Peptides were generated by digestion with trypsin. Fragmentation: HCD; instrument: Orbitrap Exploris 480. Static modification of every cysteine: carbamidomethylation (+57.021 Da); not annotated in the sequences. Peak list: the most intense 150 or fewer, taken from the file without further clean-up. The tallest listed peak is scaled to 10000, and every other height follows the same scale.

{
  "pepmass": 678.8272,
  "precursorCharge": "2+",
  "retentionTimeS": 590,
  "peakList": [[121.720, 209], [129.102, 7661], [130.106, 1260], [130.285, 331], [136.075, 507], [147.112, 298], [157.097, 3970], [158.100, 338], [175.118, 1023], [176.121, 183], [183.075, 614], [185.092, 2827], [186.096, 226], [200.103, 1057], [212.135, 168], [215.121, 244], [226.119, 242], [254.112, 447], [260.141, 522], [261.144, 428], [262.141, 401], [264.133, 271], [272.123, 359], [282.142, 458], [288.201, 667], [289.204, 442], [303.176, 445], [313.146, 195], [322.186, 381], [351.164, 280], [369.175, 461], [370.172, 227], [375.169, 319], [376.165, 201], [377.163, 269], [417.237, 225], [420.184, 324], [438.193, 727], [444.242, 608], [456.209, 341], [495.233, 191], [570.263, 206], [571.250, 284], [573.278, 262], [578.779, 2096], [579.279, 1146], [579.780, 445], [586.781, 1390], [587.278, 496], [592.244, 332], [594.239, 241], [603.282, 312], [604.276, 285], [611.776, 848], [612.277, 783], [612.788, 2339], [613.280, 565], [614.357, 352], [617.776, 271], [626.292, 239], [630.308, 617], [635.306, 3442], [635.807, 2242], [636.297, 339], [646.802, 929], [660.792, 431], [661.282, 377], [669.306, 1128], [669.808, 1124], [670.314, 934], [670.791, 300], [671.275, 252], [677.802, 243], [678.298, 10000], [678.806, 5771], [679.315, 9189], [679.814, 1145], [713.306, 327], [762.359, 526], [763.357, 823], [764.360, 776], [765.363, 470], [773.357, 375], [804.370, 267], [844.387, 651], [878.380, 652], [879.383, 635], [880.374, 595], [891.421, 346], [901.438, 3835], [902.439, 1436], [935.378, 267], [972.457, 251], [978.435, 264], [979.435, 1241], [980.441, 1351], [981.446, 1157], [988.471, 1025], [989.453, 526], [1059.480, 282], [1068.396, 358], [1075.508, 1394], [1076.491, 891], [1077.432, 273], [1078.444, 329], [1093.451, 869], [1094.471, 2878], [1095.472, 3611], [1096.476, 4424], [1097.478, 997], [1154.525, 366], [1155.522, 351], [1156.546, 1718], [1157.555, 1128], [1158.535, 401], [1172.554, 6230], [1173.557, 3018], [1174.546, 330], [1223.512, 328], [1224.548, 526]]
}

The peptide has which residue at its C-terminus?
That is arginine (R).

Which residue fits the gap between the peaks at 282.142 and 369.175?
Gap 87.033: serine (S), residue mass 87.032.

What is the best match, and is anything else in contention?
1. SPPSSPSSPTEQR [0.99]

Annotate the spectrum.
175.118 (y1) | 303.176 (y2) | 901.438 (y8) | 988.471 (y9) | 1075.508 (y10) | 1172.554 (y11) | 586.781 (y11 2+) | 635.306 (y12 2+) | 185.092 (b2) | 282.142 (b3) | 369.175 (b4) | 456.209 (b5) | 626.292 (y12-H2O 2+) | 264.133 (b3-H2O) | 351.164 (b4-H2O) | 438.193 (b5-H2O) | 157.097 (a2) | 254.112 (int(PSS-H2O)) | 272.123 (int(PSS)) | 158.100 (a2 M+1) | 176.121 (y1 M+1) | 186.096 (b2 M+1) | 587.278 (y11 2+ M+1) | 635.807 (y12 2+ M+1) | 902.439 (y8 M+1) | 1173.557 (y11 M+1)

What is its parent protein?
Protein phosphatase 1 regulatory subunit 37 (Ppp1r37, Q8BKR5), residues 566 to 578.

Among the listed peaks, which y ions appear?
y1, y2, y8, y9, y10, y11 and y12.

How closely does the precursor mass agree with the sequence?
The m/z should be 678.8231 in theory, so the error is +6.0 ppm.

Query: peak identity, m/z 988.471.
The ion observed at m/z 988.471 is y9. It represents the last 9 residues (SPSSPTEQR), charge 1+.